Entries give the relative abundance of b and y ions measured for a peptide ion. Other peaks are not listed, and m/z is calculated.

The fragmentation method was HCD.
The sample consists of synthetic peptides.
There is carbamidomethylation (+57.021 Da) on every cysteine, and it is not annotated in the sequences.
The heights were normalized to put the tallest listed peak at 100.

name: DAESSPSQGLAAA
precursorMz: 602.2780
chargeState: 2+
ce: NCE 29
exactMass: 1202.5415
x: [161.0921, 187.0713, 232.1292, 316.1139, 402.2347, 403.1460, 490.1780, 530.2933, 859.3428, 972.4269, 1043.4640]
I: [100, 79, 20, 48, 6, 14, 11, 5, 43, 19, 14]
ion: ["y(2)", "b(2)", "y(3)", "b(3)", "y(5)", "b(4)", "b(5)", "y(6)", "b(9)", "b(10)", "b(11)"]

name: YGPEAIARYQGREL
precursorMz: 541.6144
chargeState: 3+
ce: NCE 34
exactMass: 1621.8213
x: [132.1019, 221.0921, 461.2487, 474.2671, 496.7672, 553.3093, 588.8278, 602.3256, 653.3491, 701.8755, 730.3862, 765.3890]
I: [2, 10, 2, 3, 18, 27, 100, 2, 82, 53, 96, 4]
ion: ["y(1)", "b(2)", "y(7)²⁺", "y(4)", "y(8)²⁺", "y(9)²⁺", "y(10)²⁺", "y(5)", "y(11)²⁺", "y(12)²⁺", "y(13)²⁺", "y(6)"]

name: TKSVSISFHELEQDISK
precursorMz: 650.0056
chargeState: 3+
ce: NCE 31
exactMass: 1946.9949
x: [147.1128, 159.0946, 230.1499, 234.1448, 317.1819, 347.2289, 416.2504, 462.2558, 494.2665, 503.2824, 549.7749, 558.7878, 590.3144, 615.3299, 623.3091, 666.8251, 679.8512, 719.3570, 723.3672, 743.8804, 766.8832, 801.3939, 816.4174, 832.4411, 850.4669, 859.9334, 923.9809, 961.4836, 1098.5426, 1245.6110, 1332.6431, 1445.7271, 1532.7592]
I: [20, 3, 49, 42, 11, 17, 3, 7, 5, 1, 23, 4, 10, 1, 7, 20, 3, 13, 10, 2, 37, 13, 19, 23, 3, 100, 2, 22, 18, 7, 13, 2, 4]
ion: ["y(1)", "b(3)²⁺", "b(2)", "y(2)", "b(3)", "y(3)", "b(4)", "y(4)", "b(9)²⁺", "b(5)", "y(9)²⁺", "b(10)²⁺", "y(5)", "b(11)²⁺", "y(10)²⁺", "y(11)²⁺", "b(12)²⁺", "y(6)", "y(12)²⁺", "b(13)²⁺", "y(13)²⁺", "b(14)²⁺", "y(14)²⁺", "y(7)", "b(8)", "y(15)²⁺", "y(16)²⁺", "y(8)", "y(9)", "y(10)", "y(11)", "y(12)", "y(13)"]

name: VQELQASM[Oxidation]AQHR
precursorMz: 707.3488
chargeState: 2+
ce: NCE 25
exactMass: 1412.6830
x: [175.1190, 228.1343, 312.1779, 357.1768, 470.2609, 529.2640, 593.7853, 657.8146, 658.3090, 669.3566, 745.3410, 816.3781, 944.4366, 1057.5208, 1186.5634]
I: [25, 100, 25, 100, 50, 25, 75, 50, 50, 25, 75, 100, 100, 50, 75]
ion: ["y(1)", "b(2)", "y(2)", "b(3)", "b(4)", "y(9)²⁺", "y(10)²⁺", "y(11)²⁺", "y(5)", "b(6)", "y(6)", "y(7)", "y(8)", "y(9)", "y(10)"]

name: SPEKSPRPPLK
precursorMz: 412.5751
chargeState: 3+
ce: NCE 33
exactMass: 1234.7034
x: [147.1128, 185.0921, 260.1969, 314.1347, 357.2496, 391.7114, 397.7478, 440.2378, 442.2296, 454.3024, 461.7953, 488.7642, 526.3166, 529.2617, 545.3062, 574.8430, 626.3144, 707.4563, 794.4883, 922.5833]
I: [100, 37, 8, 11, 9, 8, 20, 20, 15, 46, 28, 7, 18, 6, 21, 13, 5, 37, 52, 11]
ion: ["y(1)", "b(2)", "y(2)", "b(3)", "y(3)", "b(7)²⁺", "y(7)²⁺", "b(8)²⁺", "b(4)", "y(4)", "y(8)²⁺", "b(9)²⁺", "y(9)²⁺", "b(5)", "b(10)²⁺", "y(10)²⁺", "b(6)", "y(6)", "y(7)", "y(8)"]